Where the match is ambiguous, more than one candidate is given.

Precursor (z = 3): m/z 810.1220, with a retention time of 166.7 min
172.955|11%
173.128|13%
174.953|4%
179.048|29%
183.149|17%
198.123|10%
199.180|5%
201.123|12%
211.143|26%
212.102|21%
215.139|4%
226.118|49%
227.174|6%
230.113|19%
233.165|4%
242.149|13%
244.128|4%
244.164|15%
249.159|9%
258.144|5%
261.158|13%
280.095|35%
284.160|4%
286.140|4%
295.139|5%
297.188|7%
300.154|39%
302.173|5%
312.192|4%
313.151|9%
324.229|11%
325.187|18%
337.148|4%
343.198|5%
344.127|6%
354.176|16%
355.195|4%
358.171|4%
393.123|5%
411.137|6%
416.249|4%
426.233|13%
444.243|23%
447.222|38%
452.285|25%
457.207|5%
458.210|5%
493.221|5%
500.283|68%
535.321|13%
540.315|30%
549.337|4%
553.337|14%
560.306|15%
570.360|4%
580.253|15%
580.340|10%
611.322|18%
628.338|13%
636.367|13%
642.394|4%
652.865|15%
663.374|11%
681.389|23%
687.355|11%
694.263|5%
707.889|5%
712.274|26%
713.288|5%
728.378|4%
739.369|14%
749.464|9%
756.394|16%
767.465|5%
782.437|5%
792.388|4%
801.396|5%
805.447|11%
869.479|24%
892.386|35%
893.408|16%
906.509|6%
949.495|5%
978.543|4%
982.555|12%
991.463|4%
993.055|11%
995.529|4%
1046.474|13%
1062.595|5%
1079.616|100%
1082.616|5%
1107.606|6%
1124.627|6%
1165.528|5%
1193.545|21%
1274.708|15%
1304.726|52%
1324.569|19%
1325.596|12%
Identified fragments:
500.283	y4+
628.338	y5+ +Q
756.394	y6+ +Q
869.479	y7+ +L
982.555	y8+ +L
1079.616	y9+ +P
540.315	y9++
1304.726	y11+ +PQ
652.865	y11++
993.055	y17++
230.113	b3+ +AAS
343.198	b4+ +I
444.243	b5+ +T
767.465	b8+ +PLL
1124.627	b11+ +QTQ
258.144	y2-NH3+
611.322	y5-NH3+
739.369	y6-NH3+
1062.595	y9-NH3+
212.102	b3-H2O+
325.187	b4-H2O+
426.233	b5-H2O+
636.367	b7-H2O+
749.464	b8-H2O+
978.543	b10-H2O+
1107.606	b11-NH3+
416.249	a5+
312.192	int. ITP
324.229	int. PLL
354.176	int. QPQ
358.171	int. QTQ
452.285	int. PLLQ
549.337	int. PQPLL
580.340	int. PLLQQ
681.389	int. PLLQTQ
Peptide matches:
* AASITPLLQTQPQPLLQQPQQK | 99%
Modified residues: none; Calculated monoisotopic mass: 2427.3486 Da; Bonds covered: 11 of 21

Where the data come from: The origin of the sample is Homo sapiens. Experimental condition: strain: K562; treatment: none (nuclear proteome); extract: nuclear extract, FASP digest; method: label-free, UPS2 spike-in. The spectra were recorded with HCD fragmentation.